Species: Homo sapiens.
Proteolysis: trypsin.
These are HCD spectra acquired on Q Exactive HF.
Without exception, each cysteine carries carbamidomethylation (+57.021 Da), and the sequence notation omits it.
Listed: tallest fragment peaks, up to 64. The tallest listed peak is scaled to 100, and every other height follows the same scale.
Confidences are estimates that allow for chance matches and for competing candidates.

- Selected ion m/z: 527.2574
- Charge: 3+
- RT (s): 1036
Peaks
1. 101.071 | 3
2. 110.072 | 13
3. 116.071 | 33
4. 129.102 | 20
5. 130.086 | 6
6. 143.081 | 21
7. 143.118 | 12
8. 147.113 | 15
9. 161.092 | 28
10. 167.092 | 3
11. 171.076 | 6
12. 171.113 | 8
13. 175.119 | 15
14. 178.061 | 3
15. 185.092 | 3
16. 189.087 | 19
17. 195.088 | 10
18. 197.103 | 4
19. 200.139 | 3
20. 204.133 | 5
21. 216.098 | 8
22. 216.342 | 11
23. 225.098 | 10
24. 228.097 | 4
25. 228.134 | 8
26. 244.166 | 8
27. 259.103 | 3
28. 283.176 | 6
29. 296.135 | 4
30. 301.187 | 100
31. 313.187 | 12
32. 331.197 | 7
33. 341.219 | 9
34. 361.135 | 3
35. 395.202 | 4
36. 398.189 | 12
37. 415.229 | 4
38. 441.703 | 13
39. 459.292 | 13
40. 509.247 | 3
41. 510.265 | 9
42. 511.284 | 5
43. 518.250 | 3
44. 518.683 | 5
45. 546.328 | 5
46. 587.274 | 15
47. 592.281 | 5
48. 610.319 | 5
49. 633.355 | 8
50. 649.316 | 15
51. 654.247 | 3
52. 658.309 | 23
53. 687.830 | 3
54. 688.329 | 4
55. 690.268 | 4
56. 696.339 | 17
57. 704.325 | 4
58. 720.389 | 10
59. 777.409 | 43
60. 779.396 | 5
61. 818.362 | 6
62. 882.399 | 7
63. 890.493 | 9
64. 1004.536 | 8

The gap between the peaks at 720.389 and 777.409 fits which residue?
The gap comes to 57.020. The residue that fits is glycine (G), residue mass 57.021.

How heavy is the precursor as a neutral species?
1578.750 Da, the result of (m/z minus 1.00728) times 3.

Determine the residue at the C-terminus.
K (lysine).

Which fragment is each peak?
147.113 → y1
459.292 → y4
546.328 → y5
633.355 → y6
720.389 → y7
777.409 → y8
890.493 → y9
1004.536 → y10
610.319 → y12^2
696.339 → y14^2
189.087 → b2
361.135 → b4
690.268 → b7
129.102 → y1-H2O
130.086 → y1-NH3
687.830 → y14-NH3^2
171.076 → b2-H2O
228.097 → b3-H2O
161.092 → a2
313.187 → int. PSK
101.071 → Q immonium
688.329 → y14-NH3^2 iso1

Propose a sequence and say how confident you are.
STGDSQNLGSSSPSKK
P(correct): 0.99

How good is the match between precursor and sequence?
The theoretical m/z is 527.2568, which gives an error of +1.2 ppm.

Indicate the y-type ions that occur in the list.
y1, y4, y5, y6, y7, y8, y9, y10, y12 and y14.